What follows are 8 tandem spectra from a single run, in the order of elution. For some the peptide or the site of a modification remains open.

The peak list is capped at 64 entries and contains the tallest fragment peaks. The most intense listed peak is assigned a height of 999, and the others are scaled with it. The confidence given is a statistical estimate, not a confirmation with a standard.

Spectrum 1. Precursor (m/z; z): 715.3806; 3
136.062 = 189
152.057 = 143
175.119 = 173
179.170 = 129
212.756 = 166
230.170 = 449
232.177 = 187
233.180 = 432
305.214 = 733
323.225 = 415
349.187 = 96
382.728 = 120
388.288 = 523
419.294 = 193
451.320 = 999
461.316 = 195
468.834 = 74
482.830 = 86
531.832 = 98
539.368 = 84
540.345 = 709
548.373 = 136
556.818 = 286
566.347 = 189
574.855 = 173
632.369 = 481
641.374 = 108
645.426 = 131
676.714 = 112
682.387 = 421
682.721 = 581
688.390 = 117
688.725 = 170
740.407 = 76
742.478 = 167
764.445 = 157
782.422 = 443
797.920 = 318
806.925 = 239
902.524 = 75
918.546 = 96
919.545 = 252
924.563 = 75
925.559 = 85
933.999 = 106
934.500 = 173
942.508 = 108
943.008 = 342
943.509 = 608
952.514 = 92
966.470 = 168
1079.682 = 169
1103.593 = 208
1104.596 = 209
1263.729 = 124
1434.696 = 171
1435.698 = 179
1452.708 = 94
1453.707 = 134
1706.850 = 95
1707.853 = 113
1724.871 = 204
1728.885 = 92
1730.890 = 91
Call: [+304.2071]-RK[+304.2071]ADS[+79.9663]DSEDK[+304.2071] at M+1
Confidence: 90%
Competing matches: none close
Modifications: a TMTpro tag on the N-terminus, a TMTpro tag on K2, phosphorylation on S5 and a TMTpro tag on K10; Calculated mass: 2142.1140 Da; Share of listed intensity explained: 41%; Stretches of unproven order: K2-A3, S5-D6, S7-E8
Fragment assignments:
whole tag	305.214
y1	451.320
b1	461.316
b3 2+	482.830
b4-NH3 2+	531.832
b4 2+	540.345
y2	566.347
b5-H3PO4 2+	574.855
b6-H3PO4 2+	632.369
precursor-H3PO4 3+	682.387
precursor-H3PO4 3+ isotope	682.721
b8-H3PO4 2+	740.407
y4	782.422
b9-H3PO4 2+	797.920
y6-H3PO4	966.470
b4	1079.682
b6-H3PO4	1263.729

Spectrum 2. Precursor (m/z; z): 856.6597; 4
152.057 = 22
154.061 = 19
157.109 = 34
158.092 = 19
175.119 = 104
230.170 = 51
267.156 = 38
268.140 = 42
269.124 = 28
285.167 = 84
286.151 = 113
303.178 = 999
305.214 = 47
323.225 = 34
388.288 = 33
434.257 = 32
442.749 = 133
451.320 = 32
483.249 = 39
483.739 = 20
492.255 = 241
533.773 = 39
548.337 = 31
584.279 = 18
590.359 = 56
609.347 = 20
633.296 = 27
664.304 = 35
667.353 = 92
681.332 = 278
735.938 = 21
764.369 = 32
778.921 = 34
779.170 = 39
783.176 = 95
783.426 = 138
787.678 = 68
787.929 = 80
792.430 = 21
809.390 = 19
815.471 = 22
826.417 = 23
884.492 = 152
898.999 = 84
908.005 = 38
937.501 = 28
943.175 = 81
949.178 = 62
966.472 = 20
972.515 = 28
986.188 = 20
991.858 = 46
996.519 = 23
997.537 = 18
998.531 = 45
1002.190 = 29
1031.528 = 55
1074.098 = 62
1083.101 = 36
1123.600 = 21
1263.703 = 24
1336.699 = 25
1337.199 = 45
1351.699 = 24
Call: not identified

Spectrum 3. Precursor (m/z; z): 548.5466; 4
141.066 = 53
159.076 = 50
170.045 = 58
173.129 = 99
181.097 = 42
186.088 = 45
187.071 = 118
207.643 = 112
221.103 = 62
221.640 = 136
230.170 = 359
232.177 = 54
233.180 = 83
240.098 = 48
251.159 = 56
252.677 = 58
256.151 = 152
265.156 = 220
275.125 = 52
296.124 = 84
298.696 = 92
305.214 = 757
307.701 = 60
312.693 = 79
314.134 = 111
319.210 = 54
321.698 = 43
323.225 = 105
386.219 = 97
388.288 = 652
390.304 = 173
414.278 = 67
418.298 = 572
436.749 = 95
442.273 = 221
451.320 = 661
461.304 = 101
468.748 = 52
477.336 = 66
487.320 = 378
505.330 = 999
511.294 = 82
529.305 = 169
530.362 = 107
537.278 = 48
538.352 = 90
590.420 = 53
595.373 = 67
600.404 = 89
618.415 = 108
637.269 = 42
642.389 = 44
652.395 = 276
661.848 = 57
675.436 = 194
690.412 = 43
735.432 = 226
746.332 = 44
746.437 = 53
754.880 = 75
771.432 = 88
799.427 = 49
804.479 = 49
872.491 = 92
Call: [+304.2071]-LSIGEGQQHHM[+15.9949]GGSK[+304.2071] at M+1
Confidence: 99%
Competing matches: none close
Modifications: a TMTpro tag on the N-terminus, oxidation on M11 and a TMTpro tag on K15; Calculated mass: 2189.1508 Da; Share of listed intensity explained: 56%; Stretches of unproven order: G6-Q8
Fragment assignments:
int(GE-CO)	159.076
int(GQ)	186.088
int(GE)	187.071
int(HH)	275.125
whole tag	305.214
a1	390.304
b1	418.298
y6-CH4SO 2+	436.749
y1	451.320
y6 2+	468.748
a2	477.336
b2-H2O	487.320
b2	505.330
y7 2+	537.278
y2	538.352
a3	590.420
y3	595.373
b3-H2O	600.404
b3	618.415
y4	652.395
b4	675.436
y5-CH4SO	735.432
y5	799.427
b5	804.479
y6-CH4SO	872.491

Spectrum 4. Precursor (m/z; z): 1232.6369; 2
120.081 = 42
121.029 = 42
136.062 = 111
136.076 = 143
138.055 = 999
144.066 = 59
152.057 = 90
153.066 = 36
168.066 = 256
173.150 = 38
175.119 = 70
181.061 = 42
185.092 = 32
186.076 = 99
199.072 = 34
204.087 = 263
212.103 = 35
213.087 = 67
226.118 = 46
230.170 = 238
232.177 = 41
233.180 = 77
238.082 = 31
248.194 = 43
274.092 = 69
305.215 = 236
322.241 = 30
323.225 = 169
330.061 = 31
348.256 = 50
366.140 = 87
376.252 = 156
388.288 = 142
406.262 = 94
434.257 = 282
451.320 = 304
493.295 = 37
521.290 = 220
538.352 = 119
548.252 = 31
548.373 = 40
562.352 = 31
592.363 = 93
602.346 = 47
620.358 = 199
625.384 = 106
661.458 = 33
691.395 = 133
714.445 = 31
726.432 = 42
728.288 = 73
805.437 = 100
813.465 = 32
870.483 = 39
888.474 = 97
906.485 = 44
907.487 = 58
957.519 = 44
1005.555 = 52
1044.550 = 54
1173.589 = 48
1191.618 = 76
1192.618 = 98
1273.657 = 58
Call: [+304.2071]-ESVANTVADVESSGSTSSK[+304.2071] at M+1
Confidence: 99%
Competing matches: none close
Modifications: a TMTpro tag on the N-terminus and a TMTpro tag on K19; Calculated mass: 2462.2633 Da; Share of listed intensity explained: 41%; Stretches of unproven order: A8-D9
Fragment assignments:
whole tag	305.215
a1	406.262
b1	434.257
y1	451.320
a2	493.295
b2	521.290
y2	538.352
a3	592.363
b3-H2O	602.346
b3	620.358
y3	625.384
b4	691.395
y4	726.432
b5	805.437
y5	813.465
y6	870.483
b6-H2O	888.474
b6	906.485
b6 isotope	907.487
y7	957.519
b7	1005.555
y8	1044.550
y9	1173.589
b9	1191.618
b9 isotope	1192.618
b10-NH3	1273.657

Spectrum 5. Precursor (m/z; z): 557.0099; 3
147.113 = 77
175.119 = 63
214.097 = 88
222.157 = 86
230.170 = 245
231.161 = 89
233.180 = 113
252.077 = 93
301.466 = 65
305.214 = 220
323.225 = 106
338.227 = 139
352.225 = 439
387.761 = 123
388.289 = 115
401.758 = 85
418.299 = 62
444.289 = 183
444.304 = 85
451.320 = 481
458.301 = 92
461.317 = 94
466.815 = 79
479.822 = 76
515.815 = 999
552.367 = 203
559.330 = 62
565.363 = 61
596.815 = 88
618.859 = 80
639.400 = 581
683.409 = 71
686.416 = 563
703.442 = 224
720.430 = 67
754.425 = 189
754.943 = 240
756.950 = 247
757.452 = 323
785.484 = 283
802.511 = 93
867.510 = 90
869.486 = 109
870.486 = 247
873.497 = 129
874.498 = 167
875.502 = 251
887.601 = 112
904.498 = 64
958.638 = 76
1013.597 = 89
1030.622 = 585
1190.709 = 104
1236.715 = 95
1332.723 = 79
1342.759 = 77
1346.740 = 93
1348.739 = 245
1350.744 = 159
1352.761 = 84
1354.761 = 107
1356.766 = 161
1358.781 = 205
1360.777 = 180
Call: [+304.2071]-RIN[+0.9840]VELSTK[+304.2071]
Confidence: 85%
Competing matches: anything else (15%)
Modifications: a TMTpro tag on the N-terminus, deamidation on N3 and a TMTpro tag on K9; Calculated mass: 1668.0067 Da; Share of listed intensity explained: 30%; Stretches of unproven order: I2-L6
Fragment assignments:
b1 2+	231.161
whole tag	305.214
y1	451.320
b1	461.317
b6 2+	515.815
y2	552.367
b7 2+	559.330
y3	639.400
b6-NH3	1013.597
b6	1030.622

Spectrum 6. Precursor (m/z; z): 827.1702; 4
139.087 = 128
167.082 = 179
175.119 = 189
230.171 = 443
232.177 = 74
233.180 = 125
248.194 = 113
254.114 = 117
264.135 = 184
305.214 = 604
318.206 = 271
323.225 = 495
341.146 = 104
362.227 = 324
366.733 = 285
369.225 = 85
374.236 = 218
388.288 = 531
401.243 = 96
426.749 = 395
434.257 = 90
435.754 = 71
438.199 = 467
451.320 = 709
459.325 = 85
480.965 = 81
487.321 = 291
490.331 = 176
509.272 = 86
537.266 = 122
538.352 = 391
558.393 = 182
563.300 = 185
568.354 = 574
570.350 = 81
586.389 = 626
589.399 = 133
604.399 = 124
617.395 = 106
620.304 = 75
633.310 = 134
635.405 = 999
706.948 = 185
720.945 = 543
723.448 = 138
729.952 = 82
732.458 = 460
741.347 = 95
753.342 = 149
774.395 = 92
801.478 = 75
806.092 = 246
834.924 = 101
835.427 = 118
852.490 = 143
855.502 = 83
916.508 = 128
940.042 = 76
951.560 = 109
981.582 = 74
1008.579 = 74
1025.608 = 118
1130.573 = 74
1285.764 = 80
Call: [+304.2071]-S[+79.9663]LVHEVGK[+304.2071]PPQDVTDDS[+79.9663]PPSK[+304.2071] at M+1
Confidence: 90%
Competing matches: none close
Modifications: a TMTpro tag on the N-terminus, phosphorylation on S1, a TMTpro tag on K8, phosphorylation on S17 and a TMTpro tag on K21; Calculated mass: 3303.6611 Da; Share of listed intensity explained: 57%; Stretches of unproven order: S1-S17
Fragment assignments:
whole tag	305.214
y3 2+	318.206
int(PQD)	341.146
b4-H3PO4 2+	362.227
y4 2+	366.733
y5-H3PO4 2+	401.243
b5-H3PO4 2+	426.749
int(PPQD)	438.199
y1	451.320
b2-H3PO4	487.321
int(GK[+304.2071])	490.331
int(PPQDV)	537.266
y2	538.352
b3-H3PO4	586.389
int(VGK[+304.2071])	589.399
y3-H2O	617.395
y3	635.405
b8-H3PO4 2+	720.945
b4-H3PO4	723.448
y4	732.458
y5-H3PO4	801.478
y13-H3PO4 2+	834.924
y13-H3PO4 2+ isotope	835.427
b5-H3PO4	852.490
y6-H3PO4	916.508
b6-H3PO4	951.560
b7-H3PO4	1008.579

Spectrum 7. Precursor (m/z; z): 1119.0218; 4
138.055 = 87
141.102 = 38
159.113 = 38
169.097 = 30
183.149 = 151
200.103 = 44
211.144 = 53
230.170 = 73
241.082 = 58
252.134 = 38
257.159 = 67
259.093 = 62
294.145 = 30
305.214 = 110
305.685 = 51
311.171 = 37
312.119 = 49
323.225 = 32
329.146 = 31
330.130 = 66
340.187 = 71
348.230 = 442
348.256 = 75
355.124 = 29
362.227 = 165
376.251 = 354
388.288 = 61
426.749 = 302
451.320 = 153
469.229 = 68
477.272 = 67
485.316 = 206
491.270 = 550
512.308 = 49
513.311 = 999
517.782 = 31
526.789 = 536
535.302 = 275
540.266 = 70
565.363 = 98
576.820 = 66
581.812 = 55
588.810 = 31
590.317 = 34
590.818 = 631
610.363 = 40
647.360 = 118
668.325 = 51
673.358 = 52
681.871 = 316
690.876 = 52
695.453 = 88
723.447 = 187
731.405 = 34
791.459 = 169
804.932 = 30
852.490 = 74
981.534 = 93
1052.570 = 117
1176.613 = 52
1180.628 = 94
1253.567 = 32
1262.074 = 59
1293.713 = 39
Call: [+304.2071]-AHPIEEAQLSVEENPATTC[+57.0215]TDELENDC[+57.0215]RS[+79.9663]PENK[+304.2071] at M+1
Confidence: 99%
Competing matches: none close
Modifications: a TMTpro tag on the N-terminus, carbamidomethylation on C19, carbamidomethylation on C27, phosphorylation on S29 and a TMTpro tag on K33; Calculated mass: 4471.0442 Da; Share of listed intensity explained: 83%; Stretches of unproven order: V11-E12, E13-S29, P30-E31
Fragment assignments:
int(PA-CO)	141.102
int(PA)	169.097
int(PI-CO)	183.149
int(AQ)	200.103
int(PI)	211.144
int(EE-H2O)	241.082
b2 2+	257.159
int(EE)	259.093
whole tag	305.214
b3 2+	305.685
int(EEA-H2O)	312.119
int(EAQ)	329.146
int(EEA)	330.130
int(PIE)	340.187
a1	348.256
b4 2+	362.227
b1	376.251
b5 2+	426.749
y1	451.320
int(PIEE)	469.229
a2	485.316
b6 2+	491.270
b2	513.311
b7-H2O 2+	517.782
b7 2+	526.789
int(PIEEA)	540.266
y2	565.363
b8-H2O 2+	581.812
y7-H3PO4 2+	588.810
b8 2+	590.818
b3	610.363
b9 2+	647.360
int(PIEEAQ)	668.325
b10-H2O 2+	681.871
b10 2+	690.876
a4	695.453
b4	723.447
b11-H2O 2+	731.405
y4	791.459
b12 2+	804.932
b5	852.490
b6	981.534
b7	1052.570
y7-H3PO4	1176.613
b8	1180.628
y19-H3PO4 2+	1262.074
b9	1293.713

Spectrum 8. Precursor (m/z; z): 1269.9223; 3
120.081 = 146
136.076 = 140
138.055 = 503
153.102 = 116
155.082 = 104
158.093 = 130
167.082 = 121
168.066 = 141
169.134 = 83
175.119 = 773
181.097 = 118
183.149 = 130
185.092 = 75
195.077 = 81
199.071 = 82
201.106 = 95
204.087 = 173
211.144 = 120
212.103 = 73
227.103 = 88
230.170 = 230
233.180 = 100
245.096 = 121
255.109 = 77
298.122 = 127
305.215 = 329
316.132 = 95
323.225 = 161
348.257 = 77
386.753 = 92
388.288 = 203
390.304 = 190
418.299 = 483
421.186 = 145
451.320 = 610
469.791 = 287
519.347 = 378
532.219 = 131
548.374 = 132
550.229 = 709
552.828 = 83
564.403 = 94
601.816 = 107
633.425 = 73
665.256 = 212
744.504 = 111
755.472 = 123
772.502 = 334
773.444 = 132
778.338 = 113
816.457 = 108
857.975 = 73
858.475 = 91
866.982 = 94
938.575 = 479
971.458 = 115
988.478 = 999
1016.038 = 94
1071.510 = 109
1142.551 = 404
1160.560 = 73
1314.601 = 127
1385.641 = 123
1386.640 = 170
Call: [+304.2071]-LTPRPS[+79.9663]PSPM[+15.9949]IESTPMSIAGDAT[+79.9663]PLLDEMDR at M+2
Confidence: 85%
Competing matches: anything else (15%)
Modifications: a TMTpro tag on the N-terminus, phosphorylation on S6, oxidation on M10 and phosphorylation on T23; Calculated mass: 3804.7387 Da; Share of listed intensity explained: 64%; Stretches of unproven order: P3-R4, P5-T23, P24-L25, M29-D30
Fragment assignments:
y1-NH3	158.093
int(PS-H2O)	167.082
y1	175.119
int(PL-CO)	183.149
int(PS)	185.092
int(PL)	211.144
int(PM[+15.9949])	245.096
int(PMS-H2O)	298.122
whole tag	305.215
int(PMS)	316.132
b4 2+	386.753
a1	390.304
b1	418.299
y3	421.186
b6-H3PO4 2+	469.791
b2	519.347
y4-H2O	532.219
y4	550.229
b8-H2O 2+	601.816
y5	665.256
a4	744.504
b4-NH3	755.472
b4	772.502
y6	778.338
b6-H3PO4	938.575
y8-NH3	971.458
y8	988.478
y9-H3PO4	1071.510
y10-H3PO4	1142.551
y12-H3PO4	1314.601
y13-H3PO4	1385.641
y13-H3PO4 isotope	1386.640

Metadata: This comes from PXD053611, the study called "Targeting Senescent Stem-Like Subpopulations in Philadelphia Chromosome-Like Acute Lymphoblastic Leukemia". Taxonomy: Mus musculus. Cells were lysed, digested, desalted and labelled with TMT16, then pooled. The pool was separated by high-pH HPLC into 40 fractions concatenated to 20. Phosphopeptides were enriched with TiO2 and analysed on a Q Exactive HF. Experimental condition: run type: fraction series; material: leukemia cells from xenograft; health: CRLF2-rearranged Ph-like B-cell acute lymphoblastic leukemia; treatment: ruxolitinib in vivo; extract: TiO2 phosphopeptide enrichment; mixed channels: ruxolitinib 0, 3, 7, 28, 56 days in two xenograft models; fraction: 16. Digest: trypsin. Instrument and fragmentation method: Q Exactive HF, HCD.